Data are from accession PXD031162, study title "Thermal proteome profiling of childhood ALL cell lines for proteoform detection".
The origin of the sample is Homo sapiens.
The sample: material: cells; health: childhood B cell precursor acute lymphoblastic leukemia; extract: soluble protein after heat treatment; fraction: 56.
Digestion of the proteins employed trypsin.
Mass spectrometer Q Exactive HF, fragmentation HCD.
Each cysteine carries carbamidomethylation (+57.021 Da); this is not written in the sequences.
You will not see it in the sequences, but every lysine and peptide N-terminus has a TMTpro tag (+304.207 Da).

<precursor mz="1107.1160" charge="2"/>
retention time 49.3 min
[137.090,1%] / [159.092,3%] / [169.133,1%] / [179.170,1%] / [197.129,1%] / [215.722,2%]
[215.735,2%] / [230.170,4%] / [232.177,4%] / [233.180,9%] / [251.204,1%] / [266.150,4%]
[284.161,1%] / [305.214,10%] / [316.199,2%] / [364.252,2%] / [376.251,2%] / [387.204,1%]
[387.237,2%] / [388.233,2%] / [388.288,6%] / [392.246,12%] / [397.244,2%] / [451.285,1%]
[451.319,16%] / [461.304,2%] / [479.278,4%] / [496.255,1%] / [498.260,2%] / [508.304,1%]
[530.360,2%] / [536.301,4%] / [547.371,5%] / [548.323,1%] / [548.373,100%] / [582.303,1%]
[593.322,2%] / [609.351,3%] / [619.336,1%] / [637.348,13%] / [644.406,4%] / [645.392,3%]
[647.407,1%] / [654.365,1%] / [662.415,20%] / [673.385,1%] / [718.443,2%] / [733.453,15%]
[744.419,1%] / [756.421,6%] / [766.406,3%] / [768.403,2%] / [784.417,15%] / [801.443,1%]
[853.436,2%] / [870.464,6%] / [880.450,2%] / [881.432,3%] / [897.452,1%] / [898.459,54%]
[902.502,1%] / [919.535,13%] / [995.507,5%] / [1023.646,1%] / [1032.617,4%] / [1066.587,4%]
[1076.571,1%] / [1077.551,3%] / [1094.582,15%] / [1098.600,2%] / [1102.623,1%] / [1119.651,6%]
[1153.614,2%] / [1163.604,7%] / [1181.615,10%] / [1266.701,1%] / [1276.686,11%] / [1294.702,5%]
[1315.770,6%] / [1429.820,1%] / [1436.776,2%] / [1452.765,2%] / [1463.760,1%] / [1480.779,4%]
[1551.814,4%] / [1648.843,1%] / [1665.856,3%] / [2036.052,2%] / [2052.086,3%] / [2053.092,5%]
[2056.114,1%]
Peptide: SSGTFNPVSLWANPK
Estimated confidence: almost certain
Modified residues: only the fixed ones; Molecular formula: C89[13C]14H159N21[15N]4O28; Monoisotopic mass: 2212.2137 Da; Bond coverage: 14 of 14; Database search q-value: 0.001; Species: Homo sapiens; Observed mass: 2212.217 Da; Peptide ends: one end was not made by the enzyme; Order taken from the database: none
Annotated peaks: 159.092 is Imm-W; 169.133 is PV-CO internal; 197.129 is PV internal; 266.150 is PVS-H2O internal; 284.161 is PVS internal; 305.214 is whole tag; 364.252 is a1; 387.204 is SLW internal; 392.246 is b1; 397.244 is PVSL internal; 451.285 is a2; 451.319 is y1; 479.278 is b2; 508.304 is a3; 530.360 is y2-H2O; 536.301 is b3; 548.373 is y2; 609.351 is a4; 619.336 is b4-H2O; 637.348 is b4; 644.406 is y3-H2O; 645.392 is y3-NH3; 654.365 is PVSLWA internal; 662.415 is y3; 733.453 is y4; 756.421 is a5; 766.406 is b5-H2O; 784.417 is b5; 870.464 is a6; 880.450 is b6-H2O; 881.432 is b6-NH3; 898.459 is b6; 902.502 is y5-NH3; 919.535 is y5; 995.507 is b7; 1032.617 is y6; 1066.587 is a8; 1076.571 is b8-H2O; 1077.551 is b8-NH3; 1094.582 is b8; 1098.600 is parent-NH3²⁺; 1102.623 is y7-NH3; 1119.651 is y7; 1153.614 is a9; 1163.604 is b9-H2O; 1181.615 is b9; 1266.701 is a10; 1276.686 is b10-H2O; 1294.702 is b10; 1315.770 is y9; 1429.820 is y10; 1463.760 is b11-NH3; 1480.779 is b11; 1551.814 is b12; 1648.843 is b13-NH3; 1665.856 is b13